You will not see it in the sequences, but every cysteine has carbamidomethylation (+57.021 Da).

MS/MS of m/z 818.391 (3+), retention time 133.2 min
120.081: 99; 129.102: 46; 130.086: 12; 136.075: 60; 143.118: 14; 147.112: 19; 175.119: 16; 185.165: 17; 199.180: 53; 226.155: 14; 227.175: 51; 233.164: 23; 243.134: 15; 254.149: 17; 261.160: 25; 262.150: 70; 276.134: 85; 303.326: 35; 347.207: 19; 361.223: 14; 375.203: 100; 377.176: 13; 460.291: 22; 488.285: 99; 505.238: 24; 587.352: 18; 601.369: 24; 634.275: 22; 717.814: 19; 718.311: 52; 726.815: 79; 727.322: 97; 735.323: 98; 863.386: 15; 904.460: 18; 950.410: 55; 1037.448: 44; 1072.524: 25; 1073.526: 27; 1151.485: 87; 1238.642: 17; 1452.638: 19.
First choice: GAFVLIVADDPGFNSSQTEQDSR
Posterior probability: 99%
Elemental formula: C105H161N29O39
Monoisotopic mass: 2452.1506 Da
Explained intensity: 75%
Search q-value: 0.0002
Precursor neutral mass: 2452.151 Da
Order taken from the database: G1-F3, V7-D10, P11-F13
Peak identities:
120.081: 99 <immonium F>; 129.102: 46 <?>; 130.086: 12 <?>; 136.075: 60 <?>; 143.118: 14 <?>; 147.112: 19 <?>; 175.119: 16 <y1>; 185.165: 17 <?>; 199.180: 53 <internal LI-CO>; 226.155: 14 <?>; 227.175: 51 <internal LI>; 233.164: 23 <?>; 243.134: 15 <?>; 254.149: 17 <?>; 261.160: 25 <?>; 262.150: 70 <y2>; 276.134: 85 <b3>; 303.326: 35 <?>; 347.207: 19 <a4>; 361.223: 14 <?>; 375.203: 100 <b4>; 377.176: 13 <y3>; 460.291: 22 <a5>; 488.285: 99 <b5>; 505.238: 24 <y4>; 587.352: 18 <?>; 601.369: 24 <b6>; 634.275: 22 <y5>; 717.814: 19 <y13-H2O²⁺>; 718.311: 52 <y6-NH3>; 726.815: 79 <y13²⁺>; 727.322: 97 <y13²⁺ M+1>; 735.323: 98 <y6>; 863.386: 15 <y7>; 904.460: 18 <?>; 950.410: 55 <y8>; 1037.448: 44 <y9>; 1072.524: 25 <?>; 1073.526: 27 <?>; 1151.485: 87 <y10>; 1238.642: 17 <?>; 1452.638: 19 <y13>.

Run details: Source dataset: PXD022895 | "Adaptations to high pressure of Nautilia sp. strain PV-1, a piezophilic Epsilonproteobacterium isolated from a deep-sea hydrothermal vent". The sample material stems from Nautilia sp. PV-1. The study examines how hydrostatic pressure affects protein expression in a piezophilic, thermophilic, chemolithoautotrophic deep-sea vent bacterium. Cells were grown in a high-pressure continuous culture at high pressure (20 MPa) and low pressure, and in low-pressure batch culture, and compared by label-free spectral-counting proteomics with two biological and two technical replicates. Recorded for this sample: strain: PV-1; material: cells; genome: NZ_CP026530. The digesting enzyme was trypsin. Spectra from Q Exactive HF.